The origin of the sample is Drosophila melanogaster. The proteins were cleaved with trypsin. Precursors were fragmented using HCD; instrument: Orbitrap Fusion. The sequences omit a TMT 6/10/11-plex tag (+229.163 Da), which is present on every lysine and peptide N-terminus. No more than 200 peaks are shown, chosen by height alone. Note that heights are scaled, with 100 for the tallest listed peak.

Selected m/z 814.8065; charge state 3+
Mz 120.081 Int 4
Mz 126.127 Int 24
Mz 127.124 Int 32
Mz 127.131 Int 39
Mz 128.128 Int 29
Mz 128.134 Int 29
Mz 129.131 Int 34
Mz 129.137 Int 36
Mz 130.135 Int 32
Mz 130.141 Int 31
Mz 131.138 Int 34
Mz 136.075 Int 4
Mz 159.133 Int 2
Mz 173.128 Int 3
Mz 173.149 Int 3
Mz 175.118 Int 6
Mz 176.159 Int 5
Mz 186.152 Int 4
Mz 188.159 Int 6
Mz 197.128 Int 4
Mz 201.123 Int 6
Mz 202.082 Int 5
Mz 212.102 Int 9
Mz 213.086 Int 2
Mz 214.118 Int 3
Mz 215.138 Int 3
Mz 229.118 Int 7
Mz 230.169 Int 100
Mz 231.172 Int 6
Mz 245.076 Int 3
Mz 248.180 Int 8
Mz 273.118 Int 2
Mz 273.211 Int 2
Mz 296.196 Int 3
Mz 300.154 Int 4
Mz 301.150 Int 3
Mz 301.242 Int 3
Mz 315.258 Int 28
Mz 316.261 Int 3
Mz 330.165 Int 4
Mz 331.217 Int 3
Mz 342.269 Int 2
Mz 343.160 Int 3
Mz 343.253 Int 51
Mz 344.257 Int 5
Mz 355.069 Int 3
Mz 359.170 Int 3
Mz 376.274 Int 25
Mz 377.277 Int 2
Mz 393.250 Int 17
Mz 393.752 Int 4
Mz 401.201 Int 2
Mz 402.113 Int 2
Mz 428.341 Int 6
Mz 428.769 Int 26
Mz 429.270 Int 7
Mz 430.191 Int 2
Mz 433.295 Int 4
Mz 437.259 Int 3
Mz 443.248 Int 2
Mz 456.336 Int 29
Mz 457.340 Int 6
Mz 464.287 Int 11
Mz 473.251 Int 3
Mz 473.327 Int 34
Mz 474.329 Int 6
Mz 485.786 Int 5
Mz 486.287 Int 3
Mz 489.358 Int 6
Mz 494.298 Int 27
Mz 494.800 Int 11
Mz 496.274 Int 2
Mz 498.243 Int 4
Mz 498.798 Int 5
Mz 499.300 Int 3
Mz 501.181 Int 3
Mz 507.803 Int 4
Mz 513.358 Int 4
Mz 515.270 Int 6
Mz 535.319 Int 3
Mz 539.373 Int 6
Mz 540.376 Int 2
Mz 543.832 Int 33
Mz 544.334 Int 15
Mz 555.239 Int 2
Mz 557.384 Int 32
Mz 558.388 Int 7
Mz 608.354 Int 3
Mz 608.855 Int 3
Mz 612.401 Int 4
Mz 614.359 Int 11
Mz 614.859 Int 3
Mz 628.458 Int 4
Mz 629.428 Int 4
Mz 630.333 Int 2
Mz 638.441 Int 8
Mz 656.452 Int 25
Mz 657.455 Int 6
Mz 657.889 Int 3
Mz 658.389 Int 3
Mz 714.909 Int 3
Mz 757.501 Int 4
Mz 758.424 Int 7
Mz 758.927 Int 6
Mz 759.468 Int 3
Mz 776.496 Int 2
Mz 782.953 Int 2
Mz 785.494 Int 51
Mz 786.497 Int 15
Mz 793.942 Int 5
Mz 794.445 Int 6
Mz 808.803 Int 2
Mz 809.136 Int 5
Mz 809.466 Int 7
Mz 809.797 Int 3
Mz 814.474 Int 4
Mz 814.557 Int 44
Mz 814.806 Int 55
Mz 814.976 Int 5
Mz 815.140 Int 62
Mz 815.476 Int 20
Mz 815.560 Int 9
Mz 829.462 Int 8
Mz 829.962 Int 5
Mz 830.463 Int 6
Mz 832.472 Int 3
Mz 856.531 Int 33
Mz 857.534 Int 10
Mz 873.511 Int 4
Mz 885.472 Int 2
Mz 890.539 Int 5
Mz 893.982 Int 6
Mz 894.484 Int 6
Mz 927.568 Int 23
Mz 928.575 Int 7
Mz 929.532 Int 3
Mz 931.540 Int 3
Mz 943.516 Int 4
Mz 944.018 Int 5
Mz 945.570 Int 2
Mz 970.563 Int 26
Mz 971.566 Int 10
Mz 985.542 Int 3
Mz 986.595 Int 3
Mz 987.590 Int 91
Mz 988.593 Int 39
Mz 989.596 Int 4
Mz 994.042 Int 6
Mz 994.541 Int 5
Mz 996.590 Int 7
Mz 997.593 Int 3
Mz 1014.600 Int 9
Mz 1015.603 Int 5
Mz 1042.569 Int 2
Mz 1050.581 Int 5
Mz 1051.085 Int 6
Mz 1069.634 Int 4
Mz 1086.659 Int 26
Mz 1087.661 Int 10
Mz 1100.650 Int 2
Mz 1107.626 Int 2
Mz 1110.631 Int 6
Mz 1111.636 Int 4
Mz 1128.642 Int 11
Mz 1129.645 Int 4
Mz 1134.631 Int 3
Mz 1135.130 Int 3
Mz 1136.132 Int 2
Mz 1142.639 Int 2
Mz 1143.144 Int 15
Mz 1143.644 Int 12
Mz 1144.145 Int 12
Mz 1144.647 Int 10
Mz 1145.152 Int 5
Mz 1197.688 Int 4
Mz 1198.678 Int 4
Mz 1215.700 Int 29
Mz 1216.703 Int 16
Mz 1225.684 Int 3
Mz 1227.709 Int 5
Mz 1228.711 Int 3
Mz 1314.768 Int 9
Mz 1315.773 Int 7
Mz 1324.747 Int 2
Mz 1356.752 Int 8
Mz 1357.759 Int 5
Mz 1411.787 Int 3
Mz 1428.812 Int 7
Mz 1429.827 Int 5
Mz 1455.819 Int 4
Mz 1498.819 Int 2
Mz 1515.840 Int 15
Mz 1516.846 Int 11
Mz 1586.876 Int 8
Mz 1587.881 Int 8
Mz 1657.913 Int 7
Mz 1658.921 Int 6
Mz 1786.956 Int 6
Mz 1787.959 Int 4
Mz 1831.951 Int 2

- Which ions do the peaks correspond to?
  120.081: imm F, 126.127: tag reporter, 127.124: tag reporter, 127.131: tag reporter, 128.128: tag reporter, 128.134: tag reporter, 129.131: tag reporter, 129.137: tag reporter, 130.135: tag reporter, 130.141: tag reporter, 131.138: tag reporter, 173.128: internal TV-CO, 197.128: internal VP, 201.123: internal TV, 202.082: internal SN, 212.102: internal PN, 214.118: internal NV, 215.138: internal IT, 229.118: internal VE, 230.169: cleaved tag, 231.172: cleaved tag M+1, 273.118: internal ASN, 300.154: internal VEA, 301.150: internal SNV, 315.258: a1, 316.261: a1 M+1, 330.165: internal TVE, 343.160: internal NVE, 343.253: b1, 344.257: b1 M+1, 359.170: internal PNF, 376.274: y1, 377.277: y1 M+1, 401.201: internal TVEA, 428.341: a2, 430.191: internal SNVE, 437.259: y5-NH3++, 443.248: internal ITVE, 456.336: b2, 457.340: b2 M+1, 473.327: y2, 474.329: y2 M+1, 485.786: y6-NH3++, 486.287: y6-NH3++ M+1, 494.298: y6++, 494.800: y6++ M+1, 515.270: internal PNFR, 535.319: y7-NH3++, 539.373: b3-H2O, 540.376: b3-H2O M+1, 543.832: y7++, 544.334: y7++ M+1, 557.384: b3, 558.388: b3 M+1, 608.354: y8++, 608.855: y8++ M+1, 612.401: y3-NH3, 628.458: a4, 629.428: y3, 638.441: b4-H2O, 656.452: b4, 657.455: b4 M+1, 657.889: y9++, 658.389: y9++ M+1, 714.909: y10++, 757.501: a5, 758.424: y11++, 758.927: y11++ M+1, 759.468: y4-NH3, 776.496: y4, 785.494: b5, 786.497: b5 M+1, 793.942: y12++, 794.445: y12++ M+1, 808.803: prec-H2O+++, 809.136: prec-NH3+++, 809.466: prec-NH3+++ M+1, 809.797: prec-NH3+++ M+2, 814.806: prec+++, 815.140: prec+++ M+1, 815.476: prec+++ M+2, 829.462: y13++, 829.962: y13++ M+1, 830.463: y13++ M+2, 856.531: b6, 857.534: b6 M+1, 873.511: y5-NH3, 885.472: y14-NH3++, 890.539: y5, 893.982: y14++, 894.484: y14++ M+1, 927.568: b7, 928.575: b7 M+1, 943.516: y15++, 944.018: y15++ M+1, 970.563: y6-NH3, 971.566: y6-NH3 M+1, 985.542: b16++, 987.590: y6, 988.593: y6 M+1, 989.596: y6 M+2, 994.042: y16++, 994.541: y16++ M+1, 996.590: b8-H2O, 997.593: b8-H2O M+1, 1014.600: b8, 1015.603: b8 M+1, 1050.581: y17++, 1051.085: y17++ M+1, 1069.634: y7-NH3, 1086.659: y7, 1087.661: y7 M+1, 1100.650: a9, 1110.631: b9-H2O, 1111.636: b9-H2O M+1, 1128.642: b9, 1129.645: b9 M+1, 1197.688: y8-H2O, 1198.678: y8-NH3, 1215.700: y8, 1216.703: y8 M+1, 1227.709: b10, 1228.711: b10 M+1, 1314.768: y9, 1315.773: y9 M+1, 1356.752: b11, 1357.759: b11 M+1, 1411.787: y10-NH3, 1428.812: y10, 1429.827: y10 M+1, 1455.819: b12, 1498.819: y11-NH3, 1515.840: y11, 1516.846: y11 M+1, 1586.876: y12, 1587.881: y12 M+1, 1657.913: y13, 1658.921: y13 M+1, 1786.956: y14, 1787.959: y14 M+1

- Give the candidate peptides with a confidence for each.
  IITVEAASNVEVPNFRPK (prob. 99%)

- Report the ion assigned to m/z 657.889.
  m/z: 657.889 | Ion: y9++ | Description: the last 9 residues (VEVPNFRPK), charge 2+

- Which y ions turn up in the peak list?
  y1, y2, y3, y4, y5, y6, y7, y8, y9, y10, y11, y12, y13, y14, y15, y16 and y17.

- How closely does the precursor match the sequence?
  Calculated m/z: 814.8089; error: -2.9 ppm.